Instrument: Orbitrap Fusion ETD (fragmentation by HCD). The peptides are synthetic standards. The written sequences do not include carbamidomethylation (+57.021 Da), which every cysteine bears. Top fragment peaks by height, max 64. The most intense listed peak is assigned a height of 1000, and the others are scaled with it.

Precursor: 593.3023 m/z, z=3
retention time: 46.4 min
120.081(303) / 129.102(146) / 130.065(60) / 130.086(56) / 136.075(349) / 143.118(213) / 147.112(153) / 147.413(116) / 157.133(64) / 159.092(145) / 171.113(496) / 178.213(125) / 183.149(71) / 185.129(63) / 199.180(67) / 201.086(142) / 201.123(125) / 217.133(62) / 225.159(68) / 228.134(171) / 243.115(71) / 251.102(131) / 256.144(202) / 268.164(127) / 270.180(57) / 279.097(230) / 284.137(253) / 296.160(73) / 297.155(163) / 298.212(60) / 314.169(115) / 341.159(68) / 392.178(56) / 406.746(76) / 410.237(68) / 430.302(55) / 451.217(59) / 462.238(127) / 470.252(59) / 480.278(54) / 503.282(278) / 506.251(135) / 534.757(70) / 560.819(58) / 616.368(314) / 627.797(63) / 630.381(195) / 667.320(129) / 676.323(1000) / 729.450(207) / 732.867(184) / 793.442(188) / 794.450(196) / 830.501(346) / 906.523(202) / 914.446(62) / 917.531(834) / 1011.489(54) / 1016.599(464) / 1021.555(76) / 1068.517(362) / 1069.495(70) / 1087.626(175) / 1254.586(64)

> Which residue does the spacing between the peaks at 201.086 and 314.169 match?
Observed 113.083, residue mass 113.084, matched to leucine or isoleucine (L/I).

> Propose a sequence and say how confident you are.
EAILPWGPTDIDHWK (prob. 0.99)

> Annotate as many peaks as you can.
y1-H2O: 129.102
y1-NH3: 130.086
y1: 147.112
imm(W): 159.092
b2: 201.086
y4-H2O++: 284.137
b3-H2O: 296.160
int(AIL): 298.212
b3: 314.169
int(PWG): 341.159
y3: 470.252
y8++: 506.251
y9++: 534.757
y10++: 627.797
y11-H2O++: 667.320
y11++: 676.323
y12++: 732.867
y8: 1011.489
y9: 1068.517
y10: 1254.586

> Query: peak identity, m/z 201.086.
mz=201.086; ion=b2; description=the first 2 residues (EA), charge 1+

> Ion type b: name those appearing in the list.
b2 and b3.

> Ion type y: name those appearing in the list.
y1, y3, y8, y9, y10, y11 and y12.